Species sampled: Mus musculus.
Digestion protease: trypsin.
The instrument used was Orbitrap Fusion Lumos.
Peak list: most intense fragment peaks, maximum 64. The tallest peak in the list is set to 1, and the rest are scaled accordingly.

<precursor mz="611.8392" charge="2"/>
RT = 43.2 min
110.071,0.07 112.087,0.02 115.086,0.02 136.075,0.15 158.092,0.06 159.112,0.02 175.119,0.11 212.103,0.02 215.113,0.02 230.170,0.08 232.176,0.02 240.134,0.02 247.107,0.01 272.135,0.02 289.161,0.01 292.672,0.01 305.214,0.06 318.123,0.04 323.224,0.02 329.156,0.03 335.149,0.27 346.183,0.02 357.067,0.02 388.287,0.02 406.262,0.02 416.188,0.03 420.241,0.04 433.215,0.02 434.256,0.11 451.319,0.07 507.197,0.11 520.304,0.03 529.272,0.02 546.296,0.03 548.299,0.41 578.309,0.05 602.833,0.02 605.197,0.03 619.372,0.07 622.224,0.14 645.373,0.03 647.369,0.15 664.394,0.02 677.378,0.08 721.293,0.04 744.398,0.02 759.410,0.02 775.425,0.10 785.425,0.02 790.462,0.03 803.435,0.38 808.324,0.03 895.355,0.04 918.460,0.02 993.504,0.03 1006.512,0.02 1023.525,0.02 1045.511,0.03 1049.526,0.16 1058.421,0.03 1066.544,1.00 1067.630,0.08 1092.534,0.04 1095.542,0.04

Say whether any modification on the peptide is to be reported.
Yes, as follows: a TMTpro tag on the N-terminus.

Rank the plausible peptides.
1) [TMTpro]-DGTVLSGGGR, 0.99

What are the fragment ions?
imm R-NH3 at 112.087, y1-NH3 at 158.092, y1 at 175.119, y2-NH3 at 215.113, y3-NH3 at 272.135, y3 at 289.161, cleaved tag at 305.214, y4-NH3 at 329.156, y4 at 346.183, y5-NH3 at 416.188, b1 at 420.241, y5 at 433.215, y6-NH3 at 529.272, y6 at 546.296, b3 at 578.309, precursor-H2O++ at 602.833, y7 at 645.373, b4 at 677.378, y9-H2O at 785.425, b5 at 790.462, y9 at 803.435

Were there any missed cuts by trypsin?
Missed sites: 0.

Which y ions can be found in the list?
y1, y3, y4, y5, y6, y7 and y9.

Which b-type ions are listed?
b1, b3, b4 and b5.